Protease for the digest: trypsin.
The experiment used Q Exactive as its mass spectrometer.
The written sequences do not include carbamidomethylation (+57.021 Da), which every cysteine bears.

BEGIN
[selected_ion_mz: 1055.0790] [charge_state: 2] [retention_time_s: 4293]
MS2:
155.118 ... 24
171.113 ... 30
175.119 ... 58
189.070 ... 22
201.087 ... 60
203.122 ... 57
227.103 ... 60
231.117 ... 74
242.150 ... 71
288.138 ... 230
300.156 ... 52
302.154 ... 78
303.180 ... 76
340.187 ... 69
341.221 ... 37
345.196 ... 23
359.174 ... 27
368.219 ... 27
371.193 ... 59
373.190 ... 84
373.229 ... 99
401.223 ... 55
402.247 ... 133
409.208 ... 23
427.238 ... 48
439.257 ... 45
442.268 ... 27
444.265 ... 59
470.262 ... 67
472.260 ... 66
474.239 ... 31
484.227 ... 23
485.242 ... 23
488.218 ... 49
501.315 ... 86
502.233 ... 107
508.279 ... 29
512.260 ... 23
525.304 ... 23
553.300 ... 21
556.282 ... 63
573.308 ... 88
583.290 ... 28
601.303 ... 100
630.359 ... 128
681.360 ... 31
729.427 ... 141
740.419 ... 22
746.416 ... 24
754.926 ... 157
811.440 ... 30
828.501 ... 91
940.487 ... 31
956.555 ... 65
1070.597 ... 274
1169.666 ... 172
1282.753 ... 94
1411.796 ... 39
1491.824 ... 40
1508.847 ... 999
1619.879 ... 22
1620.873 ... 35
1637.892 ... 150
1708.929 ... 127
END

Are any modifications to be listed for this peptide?
No reportable modification.

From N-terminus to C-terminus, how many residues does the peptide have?
19 residues long.

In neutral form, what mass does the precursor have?
2108.143 Da, found by subtracting 1.00728 from the m/z and multiplying the difference by 2.

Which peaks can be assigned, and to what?
171.11 -> internal GL, 175.12 -> y1, 189.07 -> internal MG, 201.09 -> internal AE, 203.12 -> a2, 227.10 -> internal EP, 231.12 -> b2, 242.15 -> internal GLA, 288.14 -> b3, 302.15 -> internal MGL, 303.18 -> y2, 340.19 -> internal PEL, 371.19 -> internal GLAE, 373.19 -> internal MGLA, 373.23 -> a4, 401.22 -> b4, 402.25 -> y3, 439.26 -> internal PELV, 444.27 -> a5, 472.26 -> b5, 501.32 -> y4, 553.30 -> internal PELVN, 573.31 -> a6, 583.29 -> b6-18, 601.30 -> b6, 630.36 -> y5, 681.36 -> internal PELVNQ, 729.43 -> y6, 746.42 -> y13-17^2, 754.93 -> y13^2, 828.50 -> y7, 940.49 -> b9, 956.56 -> y8, 1070.60 -> y9, 1169.67 -> y10, 1282.75 -> y11, 1411.80 -> y12, 1491.82 -> y13-17, 1508.85 -> y13, 1619.88 -> y14-18, 1620.87 -> y14-17, 1637.89 -> y14, 1708.93 -> y15

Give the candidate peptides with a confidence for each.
{"VMGLAEPELVNQVVEVVQR": "90%"}

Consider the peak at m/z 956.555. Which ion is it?
At m/z 956.555 the ion is y8, which denotes the last 8 residues (QVVEVVQR), charge 1+.